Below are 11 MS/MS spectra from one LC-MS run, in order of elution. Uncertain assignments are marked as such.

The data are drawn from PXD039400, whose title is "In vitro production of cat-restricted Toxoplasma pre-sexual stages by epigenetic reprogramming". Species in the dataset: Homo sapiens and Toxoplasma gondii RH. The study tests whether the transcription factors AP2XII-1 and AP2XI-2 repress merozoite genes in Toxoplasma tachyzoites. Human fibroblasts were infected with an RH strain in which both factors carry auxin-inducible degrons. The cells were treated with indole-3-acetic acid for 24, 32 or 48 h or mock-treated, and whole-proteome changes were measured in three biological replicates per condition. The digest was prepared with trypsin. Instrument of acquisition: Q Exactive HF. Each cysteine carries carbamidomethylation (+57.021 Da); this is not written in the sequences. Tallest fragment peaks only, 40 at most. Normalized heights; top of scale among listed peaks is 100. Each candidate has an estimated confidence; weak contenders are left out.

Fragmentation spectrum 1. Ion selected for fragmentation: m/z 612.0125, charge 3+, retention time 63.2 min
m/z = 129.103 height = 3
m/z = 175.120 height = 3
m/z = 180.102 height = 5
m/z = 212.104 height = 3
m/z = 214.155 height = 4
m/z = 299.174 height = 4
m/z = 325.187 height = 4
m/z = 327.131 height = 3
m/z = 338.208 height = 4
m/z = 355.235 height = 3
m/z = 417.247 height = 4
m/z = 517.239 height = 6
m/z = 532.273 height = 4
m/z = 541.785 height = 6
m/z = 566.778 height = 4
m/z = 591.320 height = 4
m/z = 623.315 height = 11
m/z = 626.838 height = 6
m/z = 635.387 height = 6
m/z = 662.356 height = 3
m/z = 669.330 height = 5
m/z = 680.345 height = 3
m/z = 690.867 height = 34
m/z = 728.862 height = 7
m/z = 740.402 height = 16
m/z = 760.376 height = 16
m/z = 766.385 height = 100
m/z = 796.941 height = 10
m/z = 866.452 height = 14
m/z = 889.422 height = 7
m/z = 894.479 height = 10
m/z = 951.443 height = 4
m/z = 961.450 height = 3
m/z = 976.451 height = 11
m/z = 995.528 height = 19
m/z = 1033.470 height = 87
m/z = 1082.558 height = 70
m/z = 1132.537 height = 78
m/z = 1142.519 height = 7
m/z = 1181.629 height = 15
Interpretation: QLLVGAAVSTKPHDIER (prob. 99%)
Theoretical neutral mass: 1833.0108 Da
Share of listed intensity explained: 54%
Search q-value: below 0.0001
Peak labels: 175.12 y1, 214.16 a2, 299.17 internal VGAA, 338.21 b3-NH3, 355.24 b3, 417.25 y3, 532.27 y4, 541.79 y9++, 591.32 y10++, 626.84 y11++, 635.39 b7-H2O, 662.36 y12++, 669.33 y5, 690.87 y13++, 740.40 y14++, 766.39 y6, 796.94 y15++, 894.48 y7, 995.53 y8, 1082.56 y9, 1181.63 y10
Looks chimeric with: IM(ox)DPNIVGSEHYDVAR [z=3] - 623.32 y5, 760.38 y6, 889.42 y7, 976.45 y8, 1033.47 y9, 1132.54 y10

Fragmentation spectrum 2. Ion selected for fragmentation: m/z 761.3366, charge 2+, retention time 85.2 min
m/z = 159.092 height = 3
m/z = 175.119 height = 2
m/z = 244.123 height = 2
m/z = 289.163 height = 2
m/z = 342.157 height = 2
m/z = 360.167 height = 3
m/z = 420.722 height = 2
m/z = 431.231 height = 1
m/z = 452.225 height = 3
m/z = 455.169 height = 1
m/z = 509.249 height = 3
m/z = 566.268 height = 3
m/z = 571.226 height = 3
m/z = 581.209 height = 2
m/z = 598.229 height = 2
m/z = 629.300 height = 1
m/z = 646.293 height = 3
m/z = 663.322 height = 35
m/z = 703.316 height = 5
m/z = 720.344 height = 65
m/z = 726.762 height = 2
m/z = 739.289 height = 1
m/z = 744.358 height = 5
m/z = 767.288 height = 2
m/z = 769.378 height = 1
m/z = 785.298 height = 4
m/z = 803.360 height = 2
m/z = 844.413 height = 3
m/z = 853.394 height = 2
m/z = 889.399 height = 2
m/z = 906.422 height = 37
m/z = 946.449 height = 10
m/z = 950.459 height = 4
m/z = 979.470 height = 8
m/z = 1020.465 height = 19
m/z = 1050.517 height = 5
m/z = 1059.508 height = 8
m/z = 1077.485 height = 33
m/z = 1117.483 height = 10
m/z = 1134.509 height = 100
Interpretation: GSGWGGNWGPGGYGGR (prob. 99%)
Theoretical neutral mass: 1520.6545 Da
Share of listed intensity explained: 82%
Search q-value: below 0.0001
Peak labels: 159.09 immonium W, 175.12 y1, 289.16 y3, 452.23 y4, 509.25 y5, 566.27 y6, 646.29 y7-NH3, 663.32 y7, 703.32 y8-NH3, 720.34 y8, 785.30 b8-NH3, 889.40 y9-NH3, 906.42 y9, 1020.47 y10, 1077.49 y11, 1117.48 y12-NH3, 1134.51 y12

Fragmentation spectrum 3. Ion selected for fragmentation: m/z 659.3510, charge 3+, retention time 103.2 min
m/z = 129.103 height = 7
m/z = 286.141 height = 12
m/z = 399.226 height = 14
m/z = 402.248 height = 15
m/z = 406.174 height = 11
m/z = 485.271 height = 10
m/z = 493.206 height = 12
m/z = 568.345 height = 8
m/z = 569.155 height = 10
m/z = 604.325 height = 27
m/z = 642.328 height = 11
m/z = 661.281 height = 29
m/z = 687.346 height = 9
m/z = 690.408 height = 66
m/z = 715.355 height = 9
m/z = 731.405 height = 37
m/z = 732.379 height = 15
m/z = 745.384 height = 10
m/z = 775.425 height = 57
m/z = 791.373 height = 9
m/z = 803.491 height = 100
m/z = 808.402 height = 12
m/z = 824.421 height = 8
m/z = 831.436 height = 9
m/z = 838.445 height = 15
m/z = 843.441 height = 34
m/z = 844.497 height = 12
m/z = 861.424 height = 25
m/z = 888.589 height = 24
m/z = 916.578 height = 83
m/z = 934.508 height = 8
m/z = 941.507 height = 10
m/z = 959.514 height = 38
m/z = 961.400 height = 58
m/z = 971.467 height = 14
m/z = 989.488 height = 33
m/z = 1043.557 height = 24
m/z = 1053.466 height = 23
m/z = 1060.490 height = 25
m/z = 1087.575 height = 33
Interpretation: DVSDPFGLDNLLSEAKKK (prob. 60%)
Peak labels: 129.10 y1-H2O, 402.25 y7++, 661.28 b6, 690.41 y6, 803.49 y7, 916.58 y8

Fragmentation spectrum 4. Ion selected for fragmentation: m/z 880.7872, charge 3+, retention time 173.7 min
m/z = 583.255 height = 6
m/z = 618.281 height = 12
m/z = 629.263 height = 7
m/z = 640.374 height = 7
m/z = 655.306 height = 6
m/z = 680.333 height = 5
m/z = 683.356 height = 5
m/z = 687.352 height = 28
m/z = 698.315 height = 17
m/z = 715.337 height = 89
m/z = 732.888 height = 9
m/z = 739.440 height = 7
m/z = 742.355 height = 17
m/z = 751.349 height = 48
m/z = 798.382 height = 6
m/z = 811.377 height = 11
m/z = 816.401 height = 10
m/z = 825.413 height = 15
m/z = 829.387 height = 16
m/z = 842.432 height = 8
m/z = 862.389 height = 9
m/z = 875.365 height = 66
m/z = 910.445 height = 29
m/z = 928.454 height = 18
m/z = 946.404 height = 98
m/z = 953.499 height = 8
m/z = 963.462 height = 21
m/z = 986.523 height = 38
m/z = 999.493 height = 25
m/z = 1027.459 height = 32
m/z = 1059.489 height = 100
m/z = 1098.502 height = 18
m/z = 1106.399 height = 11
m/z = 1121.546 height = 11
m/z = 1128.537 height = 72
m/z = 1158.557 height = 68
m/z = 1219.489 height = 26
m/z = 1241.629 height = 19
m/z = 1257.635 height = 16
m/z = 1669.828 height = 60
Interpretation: QVAESSLQKPVSEVVIACPPWCR (prob. 90%)
Theoretical neutral mass: 2639.3200 Da
Share of listed intensity explained: 53%
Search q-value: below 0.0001
Peak labels: 618.28 y4, 683.36 b13-H2O++, 698.32 y5-NH3, 715.34 y5, 732.89 b14-H2O++, 825.41 b8-H2O, 875.37 y6, 946.40 y7, 953.50 b9-H2O, 1059.49 y8, 1158.56 y9, 1257.64 y10, 1669.83 y14
Looks chimeric with: AYHEQLSVAEITNSAFEPASMM(ox)AK [z=3] - 583.26 y5, 742.36 b6, 751.35 y7, 829.39 b7, 928.45 b8, 999.49 b9, 1027.46 y9, 1098.50 y10, 1128.54 b10

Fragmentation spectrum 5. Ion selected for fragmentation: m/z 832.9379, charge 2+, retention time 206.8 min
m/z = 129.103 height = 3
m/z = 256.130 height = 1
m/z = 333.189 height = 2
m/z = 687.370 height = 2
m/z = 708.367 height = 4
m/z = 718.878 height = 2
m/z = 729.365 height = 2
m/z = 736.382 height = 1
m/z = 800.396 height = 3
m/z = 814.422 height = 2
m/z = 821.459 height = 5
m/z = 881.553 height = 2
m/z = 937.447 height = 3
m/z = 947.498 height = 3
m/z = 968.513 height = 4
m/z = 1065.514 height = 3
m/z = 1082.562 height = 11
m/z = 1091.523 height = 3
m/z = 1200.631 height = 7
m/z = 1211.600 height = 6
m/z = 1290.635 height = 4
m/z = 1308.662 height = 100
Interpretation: DLKPENFLFLDSAR (prob. 99%)
Theoretical neutral mass: 1663.8570 Da
Share of listed intensity explained: 84%
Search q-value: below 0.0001
Peak labels: 333.19 y3, 708.37 y6, 718.88 y12++, 821.46 y7, 968.51 y8, 1082.56 y9, 1200.63 b10-NH3, 1211.60 y10, 1290.64 y11-H2O, 1308.66 y11

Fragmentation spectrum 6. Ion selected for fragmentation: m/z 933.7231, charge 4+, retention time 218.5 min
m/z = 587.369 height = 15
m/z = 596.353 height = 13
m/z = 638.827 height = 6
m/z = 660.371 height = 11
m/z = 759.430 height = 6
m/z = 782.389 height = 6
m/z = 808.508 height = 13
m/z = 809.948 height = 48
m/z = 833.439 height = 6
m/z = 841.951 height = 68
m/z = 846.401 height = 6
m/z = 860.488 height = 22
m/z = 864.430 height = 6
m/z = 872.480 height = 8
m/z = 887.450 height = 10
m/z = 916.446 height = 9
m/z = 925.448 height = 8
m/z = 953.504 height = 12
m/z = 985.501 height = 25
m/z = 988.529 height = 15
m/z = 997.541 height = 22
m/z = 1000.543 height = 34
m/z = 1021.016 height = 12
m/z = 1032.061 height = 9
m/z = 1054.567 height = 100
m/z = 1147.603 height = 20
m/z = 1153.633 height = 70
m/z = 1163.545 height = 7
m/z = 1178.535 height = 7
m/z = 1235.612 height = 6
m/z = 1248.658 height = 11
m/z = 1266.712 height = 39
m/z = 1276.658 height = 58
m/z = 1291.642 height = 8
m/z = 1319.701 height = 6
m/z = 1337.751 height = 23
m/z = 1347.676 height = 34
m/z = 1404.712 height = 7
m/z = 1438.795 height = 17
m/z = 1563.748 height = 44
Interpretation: IGLFRPGMQFEATDQATGEPM(ox)TALVGHTVLEATAR (prob. 99%)
Theoretical neutral mass: 3730.8447 Da
Share of listed intensity explained: 85%
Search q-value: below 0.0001
Peak labels: 587.37 b5, 638.83 b11++, 660.37 y6, 759.43 y7, 782.39 b14++, 809.95 y16-CH4SO++, 833.44 y16-NH3++, 841.95 y16++, 846.40 b15++, 860.49 y8, 872.48 b8, 953.50 y19-CH4SO++, 985.50 y19++, 997.54 y9, 1000.54 b9, 1021.02 y20++, 1054.57 y10, 1147.60 b10, 1153.63 y11, 1248.66 a11, 1266.71 y12, 1276.66 b11, 1337.75 y13, 1347.68 b12, 1438.80 y14, 1563.75 b14

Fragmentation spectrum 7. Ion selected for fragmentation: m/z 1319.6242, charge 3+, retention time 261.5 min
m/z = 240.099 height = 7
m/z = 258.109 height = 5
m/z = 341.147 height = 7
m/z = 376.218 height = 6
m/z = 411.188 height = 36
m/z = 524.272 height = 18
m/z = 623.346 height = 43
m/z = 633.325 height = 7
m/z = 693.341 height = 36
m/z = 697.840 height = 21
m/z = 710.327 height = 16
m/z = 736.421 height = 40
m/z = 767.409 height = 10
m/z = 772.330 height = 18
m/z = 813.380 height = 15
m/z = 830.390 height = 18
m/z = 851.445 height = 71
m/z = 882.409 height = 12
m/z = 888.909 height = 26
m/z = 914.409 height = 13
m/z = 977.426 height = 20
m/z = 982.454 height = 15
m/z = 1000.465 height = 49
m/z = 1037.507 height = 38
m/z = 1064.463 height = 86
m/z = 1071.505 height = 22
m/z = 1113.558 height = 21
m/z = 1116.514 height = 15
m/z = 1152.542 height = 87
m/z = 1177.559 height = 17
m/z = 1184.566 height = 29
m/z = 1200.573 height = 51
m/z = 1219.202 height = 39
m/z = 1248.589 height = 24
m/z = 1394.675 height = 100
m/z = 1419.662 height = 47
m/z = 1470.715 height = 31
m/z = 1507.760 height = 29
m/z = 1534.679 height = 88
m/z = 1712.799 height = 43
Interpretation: EQTPPTDLVLDGEDLELESVELDGNALSM(ox)HSTETQK (prob. 90%)
Theoretical neutral mass: 3955.8368 Da
Share of listed intensity explained: 47%
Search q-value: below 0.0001
Peak labels: 240.10 b2-H2O, 258.11 b2, 341.15 b3-H2O, 376.22 y3, 411.19 internal PPTD, 524.27 internal PPTDL, 693.34 y6, 710.33 y13++, 813.38 y7-NH3, 830.39 y7, 882.41 b8, 888.91 y16++, 977.43 y8, 1000.47 y9-CH4SO, 1064.46 y9, 1113.56 y10-CH4SO, 1177.56 y10, 1248.59 y11, 1419.66 y13, 1534.68 y14, 1712.80 y16-CH4SO

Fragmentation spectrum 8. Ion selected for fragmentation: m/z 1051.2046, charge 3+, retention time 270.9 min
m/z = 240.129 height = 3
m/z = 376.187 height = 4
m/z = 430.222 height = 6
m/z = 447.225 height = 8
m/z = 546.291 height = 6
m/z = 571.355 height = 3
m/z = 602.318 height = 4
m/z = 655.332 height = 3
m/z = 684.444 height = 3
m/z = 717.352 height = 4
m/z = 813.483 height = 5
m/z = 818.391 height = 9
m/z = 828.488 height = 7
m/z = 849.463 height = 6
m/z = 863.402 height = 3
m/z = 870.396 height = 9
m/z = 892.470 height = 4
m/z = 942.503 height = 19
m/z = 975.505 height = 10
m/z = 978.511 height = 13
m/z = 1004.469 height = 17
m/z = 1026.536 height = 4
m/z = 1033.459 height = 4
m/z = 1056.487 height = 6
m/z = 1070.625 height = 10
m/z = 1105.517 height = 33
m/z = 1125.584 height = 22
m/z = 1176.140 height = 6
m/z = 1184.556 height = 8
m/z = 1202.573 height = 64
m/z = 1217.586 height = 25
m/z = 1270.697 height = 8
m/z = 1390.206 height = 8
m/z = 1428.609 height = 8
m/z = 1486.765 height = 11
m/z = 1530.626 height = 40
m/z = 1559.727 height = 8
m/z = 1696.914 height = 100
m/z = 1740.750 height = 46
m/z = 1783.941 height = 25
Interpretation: GAASSPASSSVFFATSPLSEAEKEELSVLPR (prob. 90%)
Theoretical neutral mass: 3150.5721 Da
Share of listed intensity explained: 41%
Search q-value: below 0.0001
Peak labels: 571.36 y5, 684.44 y6, 813.48 y7, 892.47 y16++, 978.51 y18++, 1070.63 y9, 1105.52 b23++, 1125.58 y20++, 1270.70 y11, 1486.77 y13, 1696.91 y15, 1783.94 y16

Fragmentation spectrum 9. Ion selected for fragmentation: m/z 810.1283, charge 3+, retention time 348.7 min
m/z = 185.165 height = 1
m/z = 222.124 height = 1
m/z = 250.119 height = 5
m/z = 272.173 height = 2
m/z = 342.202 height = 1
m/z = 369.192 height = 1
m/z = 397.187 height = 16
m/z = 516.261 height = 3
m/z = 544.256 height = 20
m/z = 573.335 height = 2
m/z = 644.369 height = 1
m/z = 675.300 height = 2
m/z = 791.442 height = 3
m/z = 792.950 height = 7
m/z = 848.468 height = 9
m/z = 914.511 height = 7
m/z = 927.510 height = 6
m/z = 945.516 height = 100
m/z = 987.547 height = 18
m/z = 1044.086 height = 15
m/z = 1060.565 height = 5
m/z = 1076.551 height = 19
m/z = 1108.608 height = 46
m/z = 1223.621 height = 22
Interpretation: VIELFEIPRPSFPYIILEPR (prob. 90%)
Theoretical neutral mass: 2427.3566 Da
Share of listed intensity explained: 29%
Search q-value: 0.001
Peak labels: 185.17 a2, 272.17 y2, 342.20 b3, 792.95 y13++, 987.55 y16++, 1044.09 y17++, 1108.61 y18++

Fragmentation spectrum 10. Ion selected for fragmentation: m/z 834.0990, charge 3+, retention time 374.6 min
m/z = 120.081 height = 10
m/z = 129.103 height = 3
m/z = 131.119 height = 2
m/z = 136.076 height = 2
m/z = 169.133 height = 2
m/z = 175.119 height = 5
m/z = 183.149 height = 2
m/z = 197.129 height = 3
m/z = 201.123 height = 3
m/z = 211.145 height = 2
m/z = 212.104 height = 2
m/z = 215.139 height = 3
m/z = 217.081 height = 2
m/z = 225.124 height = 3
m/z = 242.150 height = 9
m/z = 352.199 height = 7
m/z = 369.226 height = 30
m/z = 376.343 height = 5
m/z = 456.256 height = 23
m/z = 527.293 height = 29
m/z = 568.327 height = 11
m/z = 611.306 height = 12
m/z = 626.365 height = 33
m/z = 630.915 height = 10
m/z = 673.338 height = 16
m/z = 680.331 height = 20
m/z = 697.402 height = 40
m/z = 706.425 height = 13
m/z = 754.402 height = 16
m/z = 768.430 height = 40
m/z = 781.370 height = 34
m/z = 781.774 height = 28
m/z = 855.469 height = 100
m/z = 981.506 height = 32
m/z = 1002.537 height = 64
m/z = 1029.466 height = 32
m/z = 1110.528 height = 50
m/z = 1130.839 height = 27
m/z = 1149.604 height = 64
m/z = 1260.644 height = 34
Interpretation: LQPPADALDTISEFFSAAVASPPR (prob. 90%)
Theoretical neutral mass: 2499.2646 Da
Share of listed intensity explained: 61%
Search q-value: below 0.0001
Peak labels: 120.08 immonium F, 175.12 y1, 197.13 internal TI-H2O, 201.12 internal IS, 215.14 internal TI, 217.08 internal DT, 225.12 b2-NH3, 242.15 b2, 352.20 y3-NH3, 369.23 y3, 456.26 y4, 527.29 y5, 626.37 y6, 697.40 y7, 768.43 y8, 855.47 y9, 1002.54 y10, 1149.60 y11, 1260.64 y12-H2O

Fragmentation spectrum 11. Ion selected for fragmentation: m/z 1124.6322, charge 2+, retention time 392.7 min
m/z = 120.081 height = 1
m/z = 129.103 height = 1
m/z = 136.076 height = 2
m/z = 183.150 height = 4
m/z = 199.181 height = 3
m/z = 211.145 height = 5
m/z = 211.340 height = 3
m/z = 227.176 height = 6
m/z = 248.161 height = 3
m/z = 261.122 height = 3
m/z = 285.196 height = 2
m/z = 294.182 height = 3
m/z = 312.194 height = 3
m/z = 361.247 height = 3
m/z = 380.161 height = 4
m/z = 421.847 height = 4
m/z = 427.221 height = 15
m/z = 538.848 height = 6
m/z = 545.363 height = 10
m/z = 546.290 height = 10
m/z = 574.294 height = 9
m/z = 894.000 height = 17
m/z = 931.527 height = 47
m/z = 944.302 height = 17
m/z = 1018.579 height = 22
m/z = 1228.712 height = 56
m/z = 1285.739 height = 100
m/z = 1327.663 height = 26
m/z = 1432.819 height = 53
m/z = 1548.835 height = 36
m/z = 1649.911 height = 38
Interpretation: ILYPLTDFGPLSSALDALLTK (prob. 90%)
Theoretical neutral mass: 2247.2402 Da
Share of listed intensity explained: 57%
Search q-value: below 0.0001
Peak labels: 120.08 immonium F, 129.10 y1-H2O, 136.08 immonium Y, 183.15 internal PL-CO, 199.18 a2, 211.15 internal PL, 227.18 b2, 248.16 y2, 261.12 internal YP, 294.18 internal PLT-H2O, 312.19 internal PLT, 361.25 y3, 427.22 internal PLTD, 545.36 y5, 1018.58 y10, 1228.71 y12, 1285.74 y13, 1432.82 y14